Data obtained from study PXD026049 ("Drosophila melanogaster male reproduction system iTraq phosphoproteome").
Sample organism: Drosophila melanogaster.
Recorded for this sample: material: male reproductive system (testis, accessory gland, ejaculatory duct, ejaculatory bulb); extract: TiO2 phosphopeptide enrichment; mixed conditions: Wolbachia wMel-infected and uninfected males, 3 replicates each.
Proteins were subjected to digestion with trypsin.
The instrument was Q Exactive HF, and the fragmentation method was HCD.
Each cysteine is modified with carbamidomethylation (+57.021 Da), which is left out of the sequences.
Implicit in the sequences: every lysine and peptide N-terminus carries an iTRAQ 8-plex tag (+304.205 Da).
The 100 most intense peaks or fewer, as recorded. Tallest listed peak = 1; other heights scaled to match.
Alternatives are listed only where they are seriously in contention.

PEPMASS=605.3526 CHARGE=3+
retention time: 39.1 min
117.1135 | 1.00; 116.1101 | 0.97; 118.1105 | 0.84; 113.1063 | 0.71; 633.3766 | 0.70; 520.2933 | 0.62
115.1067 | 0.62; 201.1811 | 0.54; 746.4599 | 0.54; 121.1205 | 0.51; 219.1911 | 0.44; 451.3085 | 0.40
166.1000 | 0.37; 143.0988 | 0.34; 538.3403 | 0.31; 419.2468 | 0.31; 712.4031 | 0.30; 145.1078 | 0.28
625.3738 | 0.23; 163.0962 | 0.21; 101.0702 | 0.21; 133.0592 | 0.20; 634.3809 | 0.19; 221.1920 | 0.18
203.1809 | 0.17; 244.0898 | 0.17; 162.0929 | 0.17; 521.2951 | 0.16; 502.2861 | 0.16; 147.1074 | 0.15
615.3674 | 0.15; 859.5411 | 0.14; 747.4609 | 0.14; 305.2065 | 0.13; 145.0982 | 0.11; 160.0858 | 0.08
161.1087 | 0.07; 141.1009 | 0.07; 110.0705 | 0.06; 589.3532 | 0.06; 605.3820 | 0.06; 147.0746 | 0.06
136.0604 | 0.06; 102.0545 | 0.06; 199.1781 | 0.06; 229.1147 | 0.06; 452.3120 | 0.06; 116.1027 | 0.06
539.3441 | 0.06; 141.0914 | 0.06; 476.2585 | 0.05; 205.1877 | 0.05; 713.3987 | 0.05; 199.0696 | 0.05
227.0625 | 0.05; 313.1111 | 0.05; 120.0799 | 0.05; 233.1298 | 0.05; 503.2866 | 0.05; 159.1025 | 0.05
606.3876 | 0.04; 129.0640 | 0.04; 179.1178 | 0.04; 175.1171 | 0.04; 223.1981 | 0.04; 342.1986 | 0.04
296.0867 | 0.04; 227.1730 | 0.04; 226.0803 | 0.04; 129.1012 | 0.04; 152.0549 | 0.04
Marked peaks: 451.3085 y1 +K, 538.3403 y2 +S, 625.3738 y3 +S, 712.4031 y4 +S, 419.2468 b1 +N, 520.2933 b2 +T, 633.3766 b3 +L, 746.4599 b4 +L, 859.5411 b5 +L, 502.2861 b2-H2O, 615.3674 b3-H2O, 342.1986 internal LLD, 101.0702 Imm-Q, 305.2065 whole tag, 113.1063 tag reporter, 115.1067 tag reporter, 116.1027 tag reporter, 116.1101 tag reporter, 117.1135 tag reporter, 118.1105 tag reporter, 121.1205 tag reporter, 452.3120 y1 iso1, 503.2866 b2-H2O iso1, 521.2951 b2 iso1, 539.3441 y2 iso1, 634.3809 b3 iso1, 747.4609 b4 iso1
Best match: NTLLLDQSSSK [very high]
Chemical formula: C64[13C]14H136N20[15N]2O26
Calculated monoisotopic mass: 1813.0407 Da
Backbone bonds with an ion: 9 of 10
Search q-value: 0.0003
Protein's organism: Drosophila melanogaster